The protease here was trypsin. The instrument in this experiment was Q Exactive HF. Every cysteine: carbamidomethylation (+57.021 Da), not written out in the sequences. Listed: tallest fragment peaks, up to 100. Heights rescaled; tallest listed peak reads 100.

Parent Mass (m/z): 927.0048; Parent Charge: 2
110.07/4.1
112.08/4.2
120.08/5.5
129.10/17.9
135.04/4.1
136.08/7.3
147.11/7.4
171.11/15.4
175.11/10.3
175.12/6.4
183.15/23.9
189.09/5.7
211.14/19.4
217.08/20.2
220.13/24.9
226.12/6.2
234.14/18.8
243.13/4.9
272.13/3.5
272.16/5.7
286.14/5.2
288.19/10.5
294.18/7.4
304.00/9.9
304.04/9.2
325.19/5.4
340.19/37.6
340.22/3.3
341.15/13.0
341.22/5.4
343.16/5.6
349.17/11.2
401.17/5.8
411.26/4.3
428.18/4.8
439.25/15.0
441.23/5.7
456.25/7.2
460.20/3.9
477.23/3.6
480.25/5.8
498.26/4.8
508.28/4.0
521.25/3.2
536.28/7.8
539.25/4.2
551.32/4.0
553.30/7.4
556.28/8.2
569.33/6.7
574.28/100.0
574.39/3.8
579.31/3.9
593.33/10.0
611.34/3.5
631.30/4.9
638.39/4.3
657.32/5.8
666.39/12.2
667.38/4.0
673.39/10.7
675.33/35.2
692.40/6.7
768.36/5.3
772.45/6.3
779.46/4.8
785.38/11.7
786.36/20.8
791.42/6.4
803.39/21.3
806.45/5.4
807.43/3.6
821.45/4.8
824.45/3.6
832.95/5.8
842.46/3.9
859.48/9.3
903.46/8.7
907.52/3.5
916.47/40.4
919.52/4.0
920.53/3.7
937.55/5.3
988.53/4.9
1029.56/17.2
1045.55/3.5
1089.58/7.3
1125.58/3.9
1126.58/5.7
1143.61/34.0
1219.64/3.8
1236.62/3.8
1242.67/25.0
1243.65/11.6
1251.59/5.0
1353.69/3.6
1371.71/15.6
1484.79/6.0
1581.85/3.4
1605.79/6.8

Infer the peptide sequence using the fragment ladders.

Charge 2+ and m/z 927.0048 put the neutral mass of the precursor at 1851.995 Da.

The y series goes from the C-terminus, and its starting value is water plus a proton (19.018):
y1 147.11: +128.09 = K
y2 234.14: +87.03 = S
y3 349.17: +115.03 = D
y4 477.23: +128.06 = Q
y5 574.28: +97.05 = P
y6 675.33: +101.05 = T
y7 803.39: +128.06 = Q
y8 916.47: +113.08 = L/I
y9 1029.56: +113.09 = L/I
y10 1143.61: +114.05 = N
y11 1242.67: +99.06 = V
y12 1371.71: +129.04 = E
y13 1484.79: +113.08 = L/I
y14 1581.85: +97.06 = P
Whole peptide (MH+) minus the last y ion: 271.15 = a gap that this step does not resolve

b-ion ladder, read starting at the N-terminus, from a single proton (1.007):
b2 171.11: +170.10 = a gap that fits A + V, or G + L/I (order open)
b3 272.16: +101.05 = T
b(n) 611.34: +339.18 = a gap that this step does not resolve
b(n) 824.45: +213.11 = a gap that fits G + R, or N + V (order open)

These singly charged ions give only part of the sequence: [170.10 Da]TPLEVNLLQTPQDSK. Any L could be I.

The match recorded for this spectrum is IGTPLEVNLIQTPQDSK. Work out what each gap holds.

The gap of 170.10 is IG, calculated 170.106.
The whole peptide comes to 1851.994 Da, against 1851.995 measured.

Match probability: 99%
Marked peaks: y1-H2O at 129.10, y1 at 147.11, b2 at 171.11, internal-PL-CO at 183.15, internal-PL at 211.14, internal-PQ at 226.12, y2 at 234.14, internal-LE at 243.13, b3 at 272.16, internal-PLE at 340.19, internal-PQD at 341.15, internal-NLI at 341.22, internal-EVN at 343.16, y3 at 349.17, internal-PQDS at 428.18, internal-PLEV at 439.25, internal-TPLE at 441.23, y4-NH3 at 460.20, y4 at 477.23, internal-PLEVN at 553.30, y5-H2O at 556.28, y5 at 574.28, b6-H2O at 593.33, b6 at 611.34, y6-H2O at 657.32, y6 at 675.33, b7-H2O at 692.40, y7-H2O at 785.38, y7-NH3 at 786.36, y14²⁺ at 791.42, y7 at 803.39, b8-H2O at 806.45, b8-NH3 at 807.43, b8 at 824.45, y15-H2O²⁺ at 832.95, y8 at 916.47, y9 at 1029.56, y10-H2O at 1125.58, y10-NH3 at 1126.58, y10 at 1143.61, y11 at 1242.67, y12 at 1371.71, y13 at 1484.79, y14 at 1581.85